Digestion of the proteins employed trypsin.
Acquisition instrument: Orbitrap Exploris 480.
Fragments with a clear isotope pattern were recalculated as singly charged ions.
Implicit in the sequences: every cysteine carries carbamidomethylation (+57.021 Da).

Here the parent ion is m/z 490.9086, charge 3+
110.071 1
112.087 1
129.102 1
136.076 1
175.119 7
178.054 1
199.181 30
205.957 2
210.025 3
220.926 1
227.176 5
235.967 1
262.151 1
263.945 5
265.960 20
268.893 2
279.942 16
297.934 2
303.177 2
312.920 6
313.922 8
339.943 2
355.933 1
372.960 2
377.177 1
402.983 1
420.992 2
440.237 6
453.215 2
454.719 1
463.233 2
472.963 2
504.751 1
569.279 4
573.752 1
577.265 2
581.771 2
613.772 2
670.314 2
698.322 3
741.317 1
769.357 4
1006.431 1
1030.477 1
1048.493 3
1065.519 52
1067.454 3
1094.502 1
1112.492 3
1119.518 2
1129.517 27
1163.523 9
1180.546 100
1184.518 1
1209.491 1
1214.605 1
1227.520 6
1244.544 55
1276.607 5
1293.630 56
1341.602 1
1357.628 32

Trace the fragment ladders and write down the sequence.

A neutral mass of 1469.704 Da follows from the precursor at m/z 490.9086 with charge 3+.

y series | from C-terminus | start H2O + H+ (19.018):
y1 175.119: +156.101 = R
y2 303.177: +128.058 = Q
y3 440.237: +137.060 = H
y4 569.279: +129.042 = E
y5 698.322: +129.043 = E
y6 769.357: +71.035 = A
y? 1129.517: +360.160 = a gap of unknown composition
y? 1244.544: +115.027 = D
y? 1357.628: +113.084 = L/I
Last y ion to whole peptide (MH+): 113.08 = L/I

The steps fix LLD{360.160}AEEHQR, where a mass stands for residues that they leave open. L = Leu or Ile.

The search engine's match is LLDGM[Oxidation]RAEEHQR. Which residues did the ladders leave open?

- GM[Oxidation]R: calculated 360.158, observed 360.160
Its calculated mass is 1469.705 Da, and the precursor gives 1469.704.

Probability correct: 0.99
Annotated peaks: 110.071 (H immonium) | 112.087 (R-17 immonium) | 175.119 (y1) | 199.181 (a2) | 227.176 (b2) | 303.177 (y2) | 377.177 (y9^3) | 440.237 (y3) | 453.215 (y11^3) | 454.719 (y7-17^2) | 463.233 (y7^2) | 569.279 (y4) | 613.772 (y10-18^2) | 670.314 (y11-18^2) | 698.322 (y5) | 769.357 (y6) | 1065.519 (y9-64) | 1112.492 (y9-17) | 1129.517 (y9) | 1180.546 (y10-64) | 1227.520 (y10-17) | 1244.544 (y10) | 1293.630 (y11-64) | 1357.628 (y11)